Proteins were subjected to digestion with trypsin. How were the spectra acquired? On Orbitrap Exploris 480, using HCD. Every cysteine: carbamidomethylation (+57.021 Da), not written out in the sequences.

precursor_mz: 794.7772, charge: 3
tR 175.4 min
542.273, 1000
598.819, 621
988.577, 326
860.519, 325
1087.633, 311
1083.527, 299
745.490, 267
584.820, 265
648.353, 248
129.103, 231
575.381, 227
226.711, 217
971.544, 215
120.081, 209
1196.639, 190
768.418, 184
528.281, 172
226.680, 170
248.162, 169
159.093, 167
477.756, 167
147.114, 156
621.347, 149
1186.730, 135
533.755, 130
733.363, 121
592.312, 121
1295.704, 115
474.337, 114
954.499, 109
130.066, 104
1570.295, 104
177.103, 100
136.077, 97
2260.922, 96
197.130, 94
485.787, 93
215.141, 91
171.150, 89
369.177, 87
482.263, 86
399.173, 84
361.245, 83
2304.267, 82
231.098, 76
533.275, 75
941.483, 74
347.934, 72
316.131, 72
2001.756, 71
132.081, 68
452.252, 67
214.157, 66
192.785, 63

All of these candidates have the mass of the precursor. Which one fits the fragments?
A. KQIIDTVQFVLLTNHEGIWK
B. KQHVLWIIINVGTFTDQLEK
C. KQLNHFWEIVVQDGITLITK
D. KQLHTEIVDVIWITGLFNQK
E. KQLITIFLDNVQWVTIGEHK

(C)

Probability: 99%
Identified fragments:
ion	m/z
imm F	120.081
y1-H2O	129.103
y1	147.114
imm W	159.093
internal IT-H2O	197.130
internal IT	215.141
y2	248.162
internal WE	316.131
y3	361.245
y4	474.337
b7²⁺	477.756
y9-H2O²⁺	485.787
b8-H2O²⁺	533.275
b8-NH3²⁺	533.755
b8²⁺	542.273
y5	575.381
b9²⁺	598.819
b5	621.347
b10²⁺	648.353
y7	745.490
b6	768.418
y8	860.519
b7	954.499
y9-NH3	971.544
y9	988.577
b8	1083.527
y10	1087.633
y11	1186.730
b9	1196.639
b10	1295.704